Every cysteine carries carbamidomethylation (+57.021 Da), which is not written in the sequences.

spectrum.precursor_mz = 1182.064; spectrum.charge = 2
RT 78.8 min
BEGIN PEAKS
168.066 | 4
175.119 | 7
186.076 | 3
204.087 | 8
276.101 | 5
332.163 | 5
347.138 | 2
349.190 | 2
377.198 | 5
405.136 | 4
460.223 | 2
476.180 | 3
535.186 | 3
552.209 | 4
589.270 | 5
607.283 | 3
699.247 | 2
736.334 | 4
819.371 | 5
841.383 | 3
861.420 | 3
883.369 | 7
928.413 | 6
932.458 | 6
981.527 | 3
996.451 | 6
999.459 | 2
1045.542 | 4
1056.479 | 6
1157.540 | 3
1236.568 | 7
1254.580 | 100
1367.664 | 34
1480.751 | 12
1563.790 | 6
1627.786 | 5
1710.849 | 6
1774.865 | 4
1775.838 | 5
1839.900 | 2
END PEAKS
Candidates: {"LAM[Oxidation]QEFM[Oxidation]ILPTGASSFTEAMR": 0.99}
Modifications: oxidation on M3 and oxidation on M7; Formula: C102H163N25O33S3; Monoisotopic mass: 2362.1007 Da; Bonds covered: 15 of 20; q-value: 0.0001; Source protein: Enolase (DPMN_159151, A0A9D4IQG2)
Peak assignments:
* 175.119 = y1+
* 276.101 = int. M[Oxidation]Q
* 332.163 = b3+
* 347.138 = int. AM[Oxidation]Q
* 377.198 = y3+
* 460.223 = b4+
* 476.180 = int. AM[Oxidation]QE
* 589.270 = b5+
* 607.283 = y5+
* 736.334 = b6+
* 819.371 = b7-CH4SO+
* 841.383 = y7+
* 883.369 = b7+
* 928.413 = y8+
* 932.458 = b8-CH4SO+
* 996.451 = b8+
* 999.459 = y9+
* 1045.542 = b9-CH4SO+
* 1056.479 = y10+
* 1157.540 = y11+
* 1236.568 = y12-H2O+
* 1254.580 = y12+
* 1367.664 = y13+
* 1480.751 = y14+
* 1563.790 = y15-CH4SO+
* 1627.786 = y15+
* 1710.849 = y16-CH4SO+
* 1774.865 = y16+
* 1839.900 = y17-CH4SO+

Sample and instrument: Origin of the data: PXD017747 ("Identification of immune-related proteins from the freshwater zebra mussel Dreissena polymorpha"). Source organism: Dreissena polymorpha. The protein sample was treated with trypsin for digestion. These spectra were measured on Q Exactive HF.